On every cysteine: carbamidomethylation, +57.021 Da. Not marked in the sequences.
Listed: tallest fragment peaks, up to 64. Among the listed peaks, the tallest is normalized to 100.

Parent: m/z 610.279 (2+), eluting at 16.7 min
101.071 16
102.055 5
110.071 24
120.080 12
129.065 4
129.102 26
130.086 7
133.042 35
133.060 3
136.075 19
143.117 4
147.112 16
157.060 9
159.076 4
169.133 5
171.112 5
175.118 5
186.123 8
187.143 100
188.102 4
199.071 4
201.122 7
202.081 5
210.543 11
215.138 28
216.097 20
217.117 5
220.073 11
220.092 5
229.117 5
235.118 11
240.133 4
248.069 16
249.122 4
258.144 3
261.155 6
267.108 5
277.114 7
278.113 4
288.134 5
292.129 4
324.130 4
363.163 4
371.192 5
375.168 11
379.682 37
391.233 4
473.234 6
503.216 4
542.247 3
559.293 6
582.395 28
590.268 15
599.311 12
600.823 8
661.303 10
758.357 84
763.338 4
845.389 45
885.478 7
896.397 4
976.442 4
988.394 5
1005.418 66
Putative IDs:
  TICSPAGCRPT | 99%
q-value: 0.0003
Termini: one end was not made by the enzyme
Ion assignments: 101.071 -> int. AG-CO | 102.055 -> y1-H2O | 129.065 -> int. AG | 133.042 -> imm(C(cam)) | 187.143 -> a2 | 215.138 -> b2 | 217.117 -> y2 | 220.073 -> int. CS-CO | 248.069 -> int. CS | 375.168 -> b3 | 379.682 -> y7 2+ | 503.216 -> y9 2+ | 542.247 -> int. PAGCR | 590.268 -> y5 | 661.303 -> y6 | 758.357 -> y7 | 845.389 -> y8 | 988.394 -> y9-NH3 | 1005.418 -> y9

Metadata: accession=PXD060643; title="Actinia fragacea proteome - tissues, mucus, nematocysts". Organism: Actinia fragacea. Experimental condition: extract: SDT buffer protein extract, trypsin digest. The protein sample was treated with trypsin for digestion. Recorded with HCD fragmentation (instrument: Q Exactive HF).